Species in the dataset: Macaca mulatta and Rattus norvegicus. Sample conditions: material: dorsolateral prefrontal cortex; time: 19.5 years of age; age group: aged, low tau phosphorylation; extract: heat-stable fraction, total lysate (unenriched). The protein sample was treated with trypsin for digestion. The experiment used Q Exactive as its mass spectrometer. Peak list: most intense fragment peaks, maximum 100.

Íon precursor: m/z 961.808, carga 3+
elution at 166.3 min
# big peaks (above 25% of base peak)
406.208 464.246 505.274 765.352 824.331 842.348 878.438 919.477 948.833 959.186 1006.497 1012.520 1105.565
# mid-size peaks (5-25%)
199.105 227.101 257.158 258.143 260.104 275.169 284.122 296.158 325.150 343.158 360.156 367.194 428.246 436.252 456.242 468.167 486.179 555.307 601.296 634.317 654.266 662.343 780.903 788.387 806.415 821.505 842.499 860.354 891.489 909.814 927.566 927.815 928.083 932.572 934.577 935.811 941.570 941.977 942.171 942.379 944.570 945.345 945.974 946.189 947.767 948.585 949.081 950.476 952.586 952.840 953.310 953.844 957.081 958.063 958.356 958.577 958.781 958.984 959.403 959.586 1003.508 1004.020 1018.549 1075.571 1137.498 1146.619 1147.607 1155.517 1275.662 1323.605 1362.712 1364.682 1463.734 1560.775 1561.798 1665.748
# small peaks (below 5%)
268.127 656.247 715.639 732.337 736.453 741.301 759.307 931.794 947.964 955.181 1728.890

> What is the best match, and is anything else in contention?
1. SVSDGPESTPPTPAPTSGIVGALMEVMQK, very strong, 99%

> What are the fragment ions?
257.158 (y2-H2O), 258.143 (y2-NH3), 275.169 (y2), 284.122 (int GPE), 296.158 (int TPP), 343.158 (int PTSG), 360.156 (int MEV), 367.194 (int PTPA), 406.208 (y3), 456.242 (int PTSGI), 464.246 (int PPTPA), 505.274 (y4), 555.307 (int PTSGIV), 634.317 (y5), 654.266 (b7-H2O), 741.301 (b8-H2O), 759.307 (b8), 765.352 (y6), 780.903 (y15 2+), 842.348 (b9-H2O), 860.354 (b9), 878.438 (y7), 1003.508 (y20-H2O 2+), 1004.020 (y20-NH3 2+), 1006.497 (y9), 1012.520 (y20 2+), 1105.565 (y10), 1137.498 (b12-H2O), 1155.517 (b12), 1275.662 (y12), 1323.605 (b14), 1362.712 (y13), 1463.734 (y14), 1665.748 (b18), 1728.890 (y17)

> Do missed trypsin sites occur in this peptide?
No missed cleavages.